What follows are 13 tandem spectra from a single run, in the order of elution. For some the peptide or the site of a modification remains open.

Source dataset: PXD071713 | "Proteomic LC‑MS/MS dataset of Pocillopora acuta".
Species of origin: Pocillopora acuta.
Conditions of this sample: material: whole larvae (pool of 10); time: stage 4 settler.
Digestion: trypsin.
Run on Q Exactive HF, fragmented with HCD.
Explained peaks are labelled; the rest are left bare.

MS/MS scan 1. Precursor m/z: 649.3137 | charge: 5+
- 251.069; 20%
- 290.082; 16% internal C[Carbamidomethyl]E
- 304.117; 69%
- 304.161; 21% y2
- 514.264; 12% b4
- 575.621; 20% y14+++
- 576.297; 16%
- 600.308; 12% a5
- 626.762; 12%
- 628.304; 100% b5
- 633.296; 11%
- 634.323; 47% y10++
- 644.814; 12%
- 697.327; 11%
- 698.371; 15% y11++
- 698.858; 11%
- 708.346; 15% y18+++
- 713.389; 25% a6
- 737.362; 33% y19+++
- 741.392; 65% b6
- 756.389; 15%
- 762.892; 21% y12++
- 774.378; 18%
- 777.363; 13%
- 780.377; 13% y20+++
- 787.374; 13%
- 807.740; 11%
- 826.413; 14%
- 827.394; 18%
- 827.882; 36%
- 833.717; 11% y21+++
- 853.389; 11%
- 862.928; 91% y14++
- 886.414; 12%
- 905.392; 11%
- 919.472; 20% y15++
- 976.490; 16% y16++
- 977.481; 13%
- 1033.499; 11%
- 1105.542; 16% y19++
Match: ERLDNIC[Carbamidomethyl]ESGNNIAEEKPQNRPEIEER picked at isotope +3 [very high]
Modifications: carbamidomethylation on C7

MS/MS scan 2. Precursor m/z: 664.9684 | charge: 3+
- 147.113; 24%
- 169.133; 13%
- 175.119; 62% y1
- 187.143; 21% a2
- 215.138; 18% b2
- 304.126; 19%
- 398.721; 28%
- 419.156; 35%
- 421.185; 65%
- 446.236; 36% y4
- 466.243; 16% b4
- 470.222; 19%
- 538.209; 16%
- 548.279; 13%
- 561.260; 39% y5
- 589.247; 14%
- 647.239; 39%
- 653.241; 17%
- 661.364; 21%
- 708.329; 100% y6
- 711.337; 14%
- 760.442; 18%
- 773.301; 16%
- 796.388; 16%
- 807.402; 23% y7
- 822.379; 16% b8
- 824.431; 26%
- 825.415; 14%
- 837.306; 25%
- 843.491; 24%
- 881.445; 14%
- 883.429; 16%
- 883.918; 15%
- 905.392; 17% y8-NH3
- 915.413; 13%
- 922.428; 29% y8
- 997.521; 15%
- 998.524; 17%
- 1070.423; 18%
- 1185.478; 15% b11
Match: TIHNPSGDTM[Oxidation]DVFDAAER picked at isotope +1 [very high]
Modifications: oxidation on M10

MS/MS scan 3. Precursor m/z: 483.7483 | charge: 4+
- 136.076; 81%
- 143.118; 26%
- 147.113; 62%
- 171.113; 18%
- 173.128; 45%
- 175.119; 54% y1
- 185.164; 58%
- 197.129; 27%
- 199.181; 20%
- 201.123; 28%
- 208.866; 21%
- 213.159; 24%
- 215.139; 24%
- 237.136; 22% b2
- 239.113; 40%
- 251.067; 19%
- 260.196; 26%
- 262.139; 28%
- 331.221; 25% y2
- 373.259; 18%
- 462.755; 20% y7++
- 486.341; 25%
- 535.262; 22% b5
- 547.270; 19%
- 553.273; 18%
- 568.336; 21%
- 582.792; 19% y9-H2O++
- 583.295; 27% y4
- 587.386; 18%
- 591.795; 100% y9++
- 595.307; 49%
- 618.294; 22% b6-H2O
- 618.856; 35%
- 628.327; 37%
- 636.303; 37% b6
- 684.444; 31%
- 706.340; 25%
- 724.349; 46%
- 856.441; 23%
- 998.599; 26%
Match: VHPSNTIEEVLEHDRR picked at isotope +1 [very high]
Modifications: none

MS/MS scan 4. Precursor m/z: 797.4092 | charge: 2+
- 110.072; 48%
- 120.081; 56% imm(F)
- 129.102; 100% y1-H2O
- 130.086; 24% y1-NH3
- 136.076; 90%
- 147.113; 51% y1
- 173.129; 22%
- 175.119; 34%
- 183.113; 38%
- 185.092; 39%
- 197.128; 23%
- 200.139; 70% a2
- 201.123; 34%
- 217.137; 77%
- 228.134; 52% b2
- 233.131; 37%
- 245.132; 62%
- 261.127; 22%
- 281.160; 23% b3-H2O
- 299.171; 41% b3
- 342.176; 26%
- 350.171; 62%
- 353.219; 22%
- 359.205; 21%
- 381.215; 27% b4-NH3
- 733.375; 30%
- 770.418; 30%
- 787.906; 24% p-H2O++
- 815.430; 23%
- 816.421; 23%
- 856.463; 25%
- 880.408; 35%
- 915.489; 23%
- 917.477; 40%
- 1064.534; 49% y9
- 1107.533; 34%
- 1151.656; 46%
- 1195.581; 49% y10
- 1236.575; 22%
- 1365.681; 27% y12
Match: QVAVMFNQQESALK picked at isotope +1 [high]
Modifications: none

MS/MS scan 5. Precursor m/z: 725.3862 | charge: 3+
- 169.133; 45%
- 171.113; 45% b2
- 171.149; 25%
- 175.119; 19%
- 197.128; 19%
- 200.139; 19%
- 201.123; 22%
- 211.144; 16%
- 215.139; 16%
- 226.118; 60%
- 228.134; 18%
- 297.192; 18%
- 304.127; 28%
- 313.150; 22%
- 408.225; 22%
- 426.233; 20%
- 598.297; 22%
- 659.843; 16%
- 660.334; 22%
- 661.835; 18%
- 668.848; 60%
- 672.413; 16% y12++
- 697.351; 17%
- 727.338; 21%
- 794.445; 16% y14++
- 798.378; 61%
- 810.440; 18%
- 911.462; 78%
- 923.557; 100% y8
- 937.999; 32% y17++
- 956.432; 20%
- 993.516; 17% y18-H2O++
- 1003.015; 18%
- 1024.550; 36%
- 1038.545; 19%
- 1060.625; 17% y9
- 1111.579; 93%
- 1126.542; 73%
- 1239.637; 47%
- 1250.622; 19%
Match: VAEGTEEDLGLHPPVQELLK [high]
Modifications: none

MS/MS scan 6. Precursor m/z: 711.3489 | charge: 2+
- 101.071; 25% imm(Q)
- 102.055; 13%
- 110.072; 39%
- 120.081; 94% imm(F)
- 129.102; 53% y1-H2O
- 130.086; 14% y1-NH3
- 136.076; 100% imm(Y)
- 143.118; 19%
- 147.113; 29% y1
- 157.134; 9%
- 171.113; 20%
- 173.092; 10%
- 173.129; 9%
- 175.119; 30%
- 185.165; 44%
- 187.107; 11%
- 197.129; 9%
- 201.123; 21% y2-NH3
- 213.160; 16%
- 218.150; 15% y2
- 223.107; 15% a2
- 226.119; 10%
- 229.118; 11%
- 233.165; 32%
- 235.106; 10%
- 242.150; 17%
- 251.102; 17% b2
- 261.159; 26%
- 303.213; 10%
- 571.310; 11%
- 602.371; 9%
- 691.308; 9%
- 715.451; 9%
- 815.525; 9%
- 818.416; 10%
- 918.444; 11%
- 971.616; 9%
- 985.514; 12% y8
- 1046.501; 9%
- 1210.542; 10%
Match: YSGQC[Carbamidomethyl]LYAFIAK picked at isotope +1 [moderate]

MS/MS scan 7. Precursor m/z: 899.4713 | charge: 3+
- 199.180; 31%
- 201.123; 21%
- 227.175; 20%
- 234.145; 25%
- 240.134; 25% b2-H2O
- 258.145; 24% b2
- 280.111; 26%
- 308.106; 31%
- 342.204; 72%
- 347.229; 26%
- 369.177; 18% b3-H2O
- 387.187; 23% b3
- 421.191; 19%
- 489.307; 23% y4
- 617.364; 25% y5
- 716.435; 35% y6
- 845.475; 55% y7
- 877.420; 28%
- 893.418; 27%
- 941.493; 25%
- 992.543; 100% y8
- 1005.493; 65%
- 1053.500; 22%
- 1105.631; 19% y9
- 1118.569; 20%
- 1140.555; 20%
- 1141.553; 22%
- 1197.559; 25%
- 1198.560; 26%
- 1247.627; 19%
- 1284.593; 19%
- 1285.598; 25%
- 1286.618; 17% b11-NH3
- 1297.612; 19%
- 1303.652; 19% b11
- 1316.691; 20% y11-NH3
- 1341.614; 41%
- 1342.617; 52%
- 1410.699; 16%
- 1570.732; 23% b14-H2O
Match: EKEPLLQSTNYGNNLFEVQTLQK picked at isotope +3 [high]
Modifications: none

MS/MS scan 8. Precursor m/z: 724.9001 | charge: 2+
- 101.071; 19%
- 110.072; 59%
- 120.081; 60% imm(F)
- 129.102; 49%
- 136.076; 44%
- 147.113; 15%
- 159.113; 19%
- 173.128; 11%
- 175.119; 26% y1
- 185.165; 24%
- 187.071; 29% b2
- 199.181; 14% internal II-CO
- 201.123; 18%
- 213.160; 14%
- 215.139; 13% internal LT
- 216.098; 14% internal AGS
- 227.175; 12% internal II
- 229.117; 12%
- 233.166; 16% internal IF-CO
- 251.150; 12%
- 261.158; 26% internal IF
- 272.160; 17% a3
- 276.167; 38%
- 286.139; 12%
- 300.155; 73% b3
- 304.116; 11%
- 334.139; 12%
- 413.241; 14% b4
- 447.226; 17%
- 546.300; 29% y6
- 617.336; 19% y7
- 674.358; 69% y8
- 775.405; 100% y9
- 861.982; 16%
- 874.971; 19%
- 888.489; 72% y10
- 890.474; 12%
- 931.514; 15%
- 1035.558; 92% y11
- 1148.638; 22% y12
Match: GEIIFLTGAGSGIGR picked at isotope +1 [very high]
Modifications: none

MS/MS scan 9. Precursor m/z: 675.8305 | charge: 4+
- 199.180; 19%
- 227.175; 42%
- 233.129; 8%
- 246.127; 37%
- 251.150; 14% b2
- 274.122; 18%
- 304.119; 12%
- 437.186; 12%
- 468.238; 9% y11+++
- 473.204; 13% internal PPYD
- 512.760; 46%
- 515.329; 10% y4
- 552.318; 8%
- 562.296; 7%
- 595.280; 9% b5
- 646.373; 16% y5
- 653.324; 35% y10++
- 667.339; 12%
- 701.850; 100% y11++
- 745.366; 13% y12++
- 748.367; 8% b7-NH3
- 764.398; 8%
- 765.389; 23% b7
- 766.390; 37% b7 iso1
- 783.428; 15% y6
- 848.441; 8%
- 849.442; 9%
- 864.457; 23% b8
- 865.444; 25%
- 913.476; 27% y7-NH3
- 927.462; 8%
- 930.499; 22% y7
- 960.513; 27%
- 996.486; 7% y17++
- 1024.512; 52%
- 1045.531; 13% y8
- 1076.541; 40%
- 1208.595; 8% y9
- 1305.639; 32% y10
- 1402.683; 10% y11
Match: LHENTIGVMTNSPPYDFHMLNLR picked at isotope +1 [moderate] / LHENTIGVMTN[Deamidated]SPPYDFHMLNLR [very low]

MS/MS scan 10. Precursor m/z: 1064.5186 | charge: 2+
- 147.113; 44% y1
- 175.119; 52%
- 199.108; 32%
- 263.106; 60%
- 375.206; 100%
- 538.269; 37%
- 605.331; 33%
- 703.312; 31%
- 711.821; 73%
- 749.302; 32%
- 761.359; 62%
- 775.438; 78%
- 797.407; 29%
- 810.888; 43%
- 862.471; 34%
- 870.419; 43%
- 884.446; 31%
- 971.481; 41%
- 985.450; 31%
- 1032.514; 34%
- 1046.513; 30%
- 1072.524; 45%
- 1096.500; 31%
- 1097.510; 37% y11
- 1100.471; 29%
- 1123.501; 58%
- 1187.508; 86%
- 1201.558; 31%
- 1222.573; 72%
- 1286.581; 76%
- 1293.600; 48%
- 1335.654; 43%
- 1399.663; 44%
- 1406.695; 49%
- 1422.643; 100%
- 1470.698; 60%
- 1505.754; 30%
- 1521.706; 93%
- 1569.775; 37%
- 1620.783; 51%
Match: FGDQILQIDGETLAGYSGDK picked at isotope +1 [low] / LGSGGEPTPRSLSAFSAYSSR picked at isotope +1 [very low]
More than one sequence is compatible with the scan.

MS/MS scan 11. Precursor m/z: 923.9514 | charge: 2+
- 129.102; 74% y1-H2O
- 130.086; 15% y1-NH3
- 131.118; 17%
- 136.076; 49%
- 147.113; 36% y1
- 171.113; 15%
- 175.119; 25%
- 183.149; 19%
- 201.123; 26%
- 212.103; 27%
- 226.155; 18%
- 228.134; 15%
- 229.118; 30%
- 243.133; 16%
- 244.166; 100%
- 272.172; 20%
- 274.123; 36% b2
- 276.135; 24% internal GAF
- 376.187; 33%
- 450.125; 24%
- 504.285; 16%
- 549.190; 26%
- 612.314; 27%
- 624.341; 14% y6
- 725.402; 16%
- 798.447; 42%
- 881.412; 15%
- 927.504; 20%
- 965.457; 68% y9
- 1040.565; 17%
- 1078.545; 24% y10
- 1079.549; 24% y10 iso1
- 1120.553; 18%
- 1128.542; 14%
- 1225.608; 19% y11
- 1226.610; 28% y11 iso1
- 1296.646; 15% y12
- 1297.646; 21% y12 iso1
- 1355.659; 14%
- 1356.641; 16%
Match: LC[Carbamidomethyl]FQAFLPDETGAFTK picked at isotope +2 [high]
Modifications: carbamidomethylation on C2

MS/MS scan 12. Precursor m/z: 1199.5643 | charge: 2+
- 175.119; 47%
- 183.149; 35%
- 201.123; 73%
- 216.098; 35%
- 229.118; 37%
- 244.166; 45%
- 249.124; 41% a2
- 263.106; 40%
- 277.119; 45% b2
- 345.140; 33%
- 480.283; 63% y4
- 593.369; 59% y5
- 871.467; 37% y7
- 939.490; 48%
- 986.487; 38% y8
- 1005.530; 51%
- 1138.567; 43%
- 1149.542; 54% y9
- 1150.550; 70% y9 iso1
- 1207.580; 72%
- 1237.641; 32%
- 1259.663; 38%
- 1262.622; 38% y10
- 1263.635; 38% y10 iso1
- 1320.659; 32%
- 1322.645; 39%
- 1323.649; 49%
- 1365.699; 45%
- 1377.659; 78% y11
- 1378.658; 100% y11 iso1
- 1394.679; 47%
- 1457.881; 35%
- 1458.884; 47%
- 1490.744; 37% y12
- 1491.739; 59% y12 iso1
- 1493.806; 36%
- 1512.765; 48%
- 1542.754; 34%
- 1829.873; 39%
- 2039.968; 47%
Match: FEQDGTDLIDIYDYDIGYIK picked at isotope +2 [high]
Modifications: none

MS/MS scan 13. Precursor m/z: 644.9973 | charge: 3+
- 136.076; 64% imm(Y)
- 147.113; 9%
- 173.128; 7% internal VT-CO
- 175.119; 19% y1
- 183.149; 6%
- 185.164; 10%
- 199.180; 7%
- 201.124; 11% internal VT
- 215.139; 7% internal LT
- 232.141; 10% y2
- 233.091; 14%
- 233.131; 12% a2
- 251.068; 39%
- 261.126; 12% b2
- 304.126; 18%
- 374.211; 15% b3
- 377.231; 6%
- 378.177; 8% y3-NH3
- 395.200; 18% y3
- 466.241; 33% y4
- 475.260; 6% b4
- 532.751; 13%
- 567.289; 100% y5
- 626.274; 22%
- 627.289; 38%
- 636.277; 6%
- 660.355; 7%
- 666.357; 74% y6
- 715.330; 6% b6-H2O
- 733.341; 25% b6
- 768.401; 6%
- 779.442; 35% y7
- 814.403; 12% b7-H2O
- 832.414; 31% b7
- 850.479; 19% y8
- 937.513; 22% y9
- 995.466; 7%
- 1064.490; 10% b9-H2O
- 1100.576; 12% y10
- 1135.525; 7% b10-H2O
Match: M[Oxidation]LLTEEVYSALVTAYGR picked at isotope +1 [very high]
Modifications: oxidation on M1